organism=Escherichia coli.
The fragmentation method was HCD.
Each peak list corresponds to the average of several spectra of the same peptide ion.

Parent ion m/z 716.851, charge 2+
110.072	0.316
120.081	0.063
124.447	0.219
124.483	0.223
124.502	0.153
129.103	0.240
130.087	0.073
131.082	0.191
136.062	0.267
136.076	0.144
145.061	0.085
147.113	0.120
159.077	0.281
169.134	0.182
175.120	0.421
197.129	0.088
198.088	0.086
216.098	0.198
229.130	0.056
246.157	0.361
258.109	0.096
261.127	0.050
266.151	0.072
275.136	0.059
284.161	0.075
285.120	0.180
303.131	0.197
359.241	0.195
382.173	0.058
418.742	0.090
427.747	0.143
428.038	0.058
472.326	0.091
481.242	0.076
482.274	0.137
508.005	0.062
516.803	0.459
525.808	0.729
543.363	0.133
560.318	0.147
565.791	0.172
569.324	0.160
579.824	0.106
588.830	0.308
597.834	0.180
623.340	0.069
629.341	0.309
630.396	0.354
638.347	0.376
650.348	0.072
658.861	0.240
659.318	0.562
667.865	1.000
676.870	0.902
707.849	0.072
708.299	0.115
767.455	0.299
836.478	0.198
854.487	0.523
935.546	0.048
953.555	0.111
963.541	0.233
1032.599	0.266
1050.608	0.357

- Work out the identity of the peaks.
  y1 +R: 175.120
y2 +A: 246.157
y3 +I: 359.241
y4 +L: 472.326
y5 +A: 543.363
y6 +S: 630.396
y7 +H: 767.455
y8 +S: 854.487
y8^2+: 427.747
y9 +V: 953.555
y10 +P: 1050.608
y10^2+: 525.808
b2 +SA: 159.077
b3 +G: 216.098
y2-17: 229.130
y8-18: 836.478
y8-18^2+: 418.742
y9-18: 935.546
y10-18: 1032.599
y10-18^2+: 516.803
y11-98^2+: 560.318
y12-98^2+: 588.830
b3-18: 198.088
b4-98: 285.120
b5-98: 382.173
b6-98: 481.242
a2: 131.082
precursor-98^2+: 667.865
precursor-18^2+: 707.849
internal PV-28: 169.134
internal PV: 197.129
internal PVS-18: 266.151
internal PVS: 284.161
immonium H: 110.072

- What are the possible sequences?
  SAGS[Phospho]PVSHSALIAR, probability 0.98

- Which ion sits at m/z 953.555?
  m/z 953.555 corresponds to y9, i.e. the last 9 residues (VSHSALIAR), charge 1+.

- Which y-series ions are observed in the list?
  y1, y2, y3, y4, y5, y6, y7, y8, y9 and y10.

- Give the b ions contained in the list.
  b2 and b3.